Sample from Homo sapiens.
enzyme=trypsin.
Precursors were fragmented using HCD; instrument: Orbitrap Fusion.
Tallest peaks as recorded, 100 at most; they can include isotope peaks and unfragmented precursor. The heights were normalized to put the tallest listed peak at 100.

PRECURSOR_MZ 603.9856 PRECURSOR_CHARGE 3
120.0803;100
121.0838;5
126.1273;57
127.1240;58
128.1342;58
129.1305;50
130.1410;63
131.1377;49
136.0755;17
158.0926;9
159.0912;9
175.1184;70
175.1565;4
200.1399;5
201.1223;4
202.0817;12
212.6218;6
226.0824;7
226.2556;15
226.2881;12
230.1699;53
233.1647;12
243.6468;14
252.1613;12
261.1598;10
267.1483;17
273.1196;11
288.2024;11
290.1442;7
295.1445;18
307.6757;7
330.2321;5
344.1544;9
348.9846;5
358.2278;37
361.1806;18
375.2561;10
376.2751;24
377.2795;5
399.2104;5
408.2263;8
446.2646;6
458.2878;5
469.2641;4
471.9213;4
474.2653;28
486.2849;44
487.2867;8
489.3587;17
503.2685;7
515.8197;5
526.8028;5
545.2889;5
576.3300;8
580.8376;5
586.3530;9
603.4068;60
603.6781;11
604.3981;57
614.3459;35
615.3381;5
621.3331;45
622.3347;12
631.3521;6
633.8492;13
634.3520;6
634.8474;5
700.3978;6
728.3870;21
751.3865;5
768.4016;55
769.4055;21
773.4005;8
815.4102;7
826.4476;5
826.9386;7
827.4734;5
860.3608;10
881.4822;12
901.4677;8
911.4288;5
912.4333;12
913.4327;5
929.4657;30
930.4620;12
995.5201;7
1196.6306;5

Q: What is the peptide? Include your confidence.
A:
1. (+229.16)-QQQNSNIFFLADR	99%

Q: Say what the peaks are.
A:
ion	m/z
y1+	175.12
y2+	290.14
y3+	361.18
y4+	474.27
y5+	621.33
y6+	768.40
y7+	881.48
y8+	995.52
b1+	358.23
b2+	486.28
b3+	614.35
b4+	728.39
b5+	815.41
b6+	929.47
y1-NH3+	158.09
y2-NH3+	273.12
y3-NH3+	344.15
b2-NH3+	469.26
b6-NH3+	912.43
a1+	330.23
a2+	458.29
a3+	586.35
a6+	901.47
NS internal	202.08
IF-CO internal	233.16
IF internal	261.16
FF-CO internal	267.15
FF internal	295.14
IFF internal	408.23
imm F	120.08
cleaved tag	230.17
tag reporter	126.13
tag reporter	127.12
tag reporter	128.13
tag reporter	129.13
tag reporter	130.14
tag reporter	131.14
imm F M+1	121.08
b2+ M+1	487.29
y5+ M+1	622.33
y6+ M+1	769.41
b6-NH3+ M+1	913.43
b6+ M+1	930.46

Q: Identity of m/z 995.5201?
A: m/z 995.5201 corresponds to y8+, i.e. the last 8 residues (NIFFLADR), charge 1+.

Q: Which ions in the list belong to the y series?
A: y1, y2, y3, y4, y5, y6, y7 and y8.